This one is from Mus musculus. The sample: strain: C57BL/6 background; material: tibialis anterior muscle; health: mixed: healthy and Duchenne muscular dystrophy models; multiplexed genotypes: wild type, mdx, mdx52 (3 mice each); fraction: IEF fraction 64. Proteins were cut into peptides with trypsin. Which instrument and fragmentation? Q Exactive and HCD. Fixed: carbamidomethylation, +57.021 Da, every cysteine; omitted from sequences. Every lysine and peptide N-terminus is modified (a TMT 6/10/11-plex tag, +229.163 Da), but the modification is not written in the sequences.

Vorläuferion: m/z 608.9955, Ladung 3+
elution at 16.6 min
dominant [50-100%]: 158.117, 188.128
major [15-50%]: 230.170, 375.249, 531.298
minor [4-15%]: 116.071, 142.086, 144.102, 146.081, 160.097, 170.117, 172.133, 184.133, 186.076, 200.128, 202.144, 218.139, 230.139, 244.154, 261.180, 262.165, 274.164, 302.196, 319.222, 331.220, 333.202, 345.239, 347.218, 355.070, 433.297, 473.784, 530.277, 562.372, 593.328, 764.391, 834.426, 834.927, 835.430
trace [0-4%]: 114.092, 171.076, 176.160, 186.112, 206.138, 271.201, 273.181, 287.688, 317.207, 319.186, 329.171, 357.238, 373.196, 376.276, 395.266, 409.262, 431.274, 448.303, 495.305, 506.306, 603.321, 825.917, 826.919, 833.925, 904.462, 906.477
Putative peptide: TKEEN(+0.98)GNCGK
Match probability: 90%
PTMs: deamidation on N5; Matched intensity: 15%; Cleavages seen: 7 of 9; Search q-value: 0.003; Protein's organism: Mus musculus; Precursor neutral mass: 1823.965 Da
Fragment ions:
* 230.170 = tag ion
* 331.220 = b_1
* 376.276 = y_1
* 409.262 = b_3^2
* 433.297 = y_2
* 473.784 = b_4^2
* 531.298 = b_5^2
* 593.328 = y_3
* 603.321 = prec-17^3
* 764.391 = y_5